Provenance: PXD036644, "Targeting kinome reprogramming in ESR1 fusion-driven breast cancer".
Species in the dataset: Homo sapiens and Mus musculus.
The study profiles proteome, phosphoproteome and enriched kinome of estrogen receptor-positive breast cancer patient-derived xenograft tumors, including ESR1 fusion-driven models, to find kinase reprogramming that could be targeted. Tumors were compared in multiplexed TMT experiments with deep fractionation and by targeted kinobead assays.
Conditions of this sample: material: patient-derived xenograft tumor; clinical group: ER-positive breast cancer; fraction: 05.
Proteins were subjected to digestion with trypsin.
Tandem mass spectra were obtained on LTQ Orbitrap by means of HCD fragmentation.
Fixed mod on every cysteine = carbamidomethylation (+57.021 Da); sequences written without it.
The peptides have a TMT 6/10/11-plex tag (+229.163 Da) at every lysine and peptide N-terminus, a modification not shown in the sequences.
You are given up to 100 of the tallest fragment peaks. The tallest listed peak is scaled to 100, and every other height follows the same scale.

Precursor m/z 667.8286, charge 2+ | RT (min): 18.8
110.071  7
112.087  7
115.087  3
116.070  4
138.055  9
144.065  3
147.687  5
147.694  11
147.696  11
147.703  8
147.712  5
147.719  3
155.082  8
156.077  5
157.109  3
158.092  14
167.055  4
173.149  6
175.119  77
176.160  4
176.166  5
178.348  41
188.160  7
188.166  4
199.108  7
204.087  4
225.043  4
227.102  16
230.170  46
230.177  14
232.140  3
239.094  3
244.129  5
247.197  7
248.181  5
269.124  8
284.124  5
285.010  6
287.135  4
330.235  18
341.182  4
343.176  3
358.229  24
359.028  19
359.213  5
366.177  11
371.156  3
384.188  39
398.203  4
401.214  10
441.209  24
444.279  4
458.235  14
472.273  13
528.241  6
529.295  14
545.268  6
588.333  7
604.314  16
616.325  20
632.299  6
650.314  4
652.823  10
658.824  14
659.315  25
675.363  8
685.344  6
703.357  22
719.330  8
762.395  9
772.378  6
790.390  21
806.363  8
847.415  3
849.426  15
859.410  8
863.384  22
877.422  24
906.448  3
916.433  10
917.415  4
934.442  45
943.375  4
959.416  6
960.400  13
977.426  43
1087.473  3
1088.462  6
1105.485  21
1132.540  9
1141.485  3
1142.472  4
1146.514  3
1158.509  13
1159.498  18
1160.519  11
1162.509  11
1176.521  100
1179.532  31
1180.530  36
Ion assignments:
y1 +R 175.119
y3 +PE 401.214
y4 +G 458.235
y5 +S 545.268
y6 +S 632.299
y7 +S 719.330
y8 +S 806.363
y9 +G 863.384
y10 +N 977.426
b1 +Q 358.229
b2 +N 472.273
b3 +G 529.295
b4 +S 616.325
b5 +S 703.357
b6 +S 790.390
b7 +S 877.422
b8 +G 934.442
y1-H2O 157.109
y1-NH3 158.092
y2-NH3 287.135
y3-NH3 384.188
y4-NH3 441.209
y5-NH3 528.241
y10-H2O 959.416
y10-NH3 960.400
b5-H2O 685.344
b6-H2O 772.378
b7-H2O 859.410
b8-H2O 916.433
b8-NH3 917.415
a1 330.235
a2 444.279
a4 588.333
a5 675.363
a6 762.395
a7 849.426
a8 906.448
p-H2O++ 658.824
p-NH3++ 659.315
internal-GP 155.082
internal-PE-CO 199.108
internal-PE 227.102
internal-GPE 284.124
internal-SGPE 371.156
R-NH3 immonium 112.087
intact tag 230.170
Proposed sequence: QNGSSSSGPER
Confidence: 0.99
Modified residues: only the fixed ones
Elemental formula: C49[13C]4H88N17[15N]O22
Mass error: +0.1 ppm
Bonds covered: 9 of 10
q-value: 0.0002
From protein: Protein SPT2 homolog (SPTY2D1, Q68D10)
Protein's organism: Homo sapiens